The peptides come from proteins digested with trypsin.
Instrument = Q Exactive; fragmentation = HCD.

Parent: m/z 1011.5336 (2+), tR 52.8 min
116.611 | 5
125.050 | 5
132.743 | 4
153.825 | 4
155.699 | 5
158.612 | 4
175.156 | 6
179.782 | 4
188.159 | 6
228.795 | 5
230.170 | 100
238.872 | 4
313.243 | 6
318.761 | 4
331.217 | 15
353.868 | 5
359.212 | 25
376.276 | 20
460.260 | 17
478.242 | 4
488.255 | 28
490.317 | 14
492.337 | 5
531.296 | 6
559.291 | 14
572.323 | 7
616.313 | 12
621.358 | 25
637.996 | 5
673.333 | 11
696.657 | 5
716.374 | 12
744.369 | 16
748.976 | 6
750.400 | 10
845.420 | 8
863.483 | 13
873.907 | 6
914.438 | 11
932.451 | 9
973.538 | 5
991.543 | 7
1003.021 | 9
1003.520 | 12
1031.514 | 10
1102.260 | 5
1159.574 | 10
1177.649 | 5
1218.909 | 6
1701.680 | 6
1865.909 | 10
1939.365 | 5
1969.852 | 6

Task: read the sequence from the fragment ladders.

The 2+ precursor ion, m/z 1011.5336, has neutral mass 2021.053 Da.

y ions: C-terminus first, starting mass water plus a proton (19.018):
y1 376.276: +357.258 = K(+229.16)
y2 490.317: +114.041 = N
y3 621.358: +131.041 = M
y4 750.400: +129.042 = E
y5 863.483: +113.083 = L/I
y6 991.543: +128.060 = Q
y8 1177.649: +186.106 = possibly S + V
From the last y ion to the whole peptide (MH+): 844.41 = a gap, not read here

The b series is read from the N-terminus and starts from a proton (1.007):
b1 359.212: +358.205 = E with the terminal +229.16
b2 488.255: +129.043 = E
b3 559.291: +71.036 = A
b4 616.313: +57.022 = G
b5 673.333: +57.020 = G
b6 744.369: +71.036 = A
b7 845.420: +101.051 = T
b8 932.451: +87.031 = S
b9 1031.514: +99.063 = V
b10 1159.574: +128.060 = Q

Spectrum assigned to (+229.16)-EEAGGATSVQIEMNK(+229.16) (calc. 2021.051 Da). The masses do not tell L from I, so that choice is not read from the ladders.

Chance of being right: 0.99
Marked peaks:
intact tag 230.170
a1 331.217
b1 359.212
y1 376.276
a2 460.260
b2 488.255
y2 490.317
a3 531.296
b3 559.291
b4 616.313
y3 621.358
b5 673.333
a6 716.374
b6 744.369
y4 750.400
b7 845.420
y5 863.483
b8-H2O 914.438
b8 932.451
y6-H2O 973.538
y6 991.543
prec-NH3++ 1003.021
a9 1003.520
b9 1031.514
b10 1159.574
y8 1177.649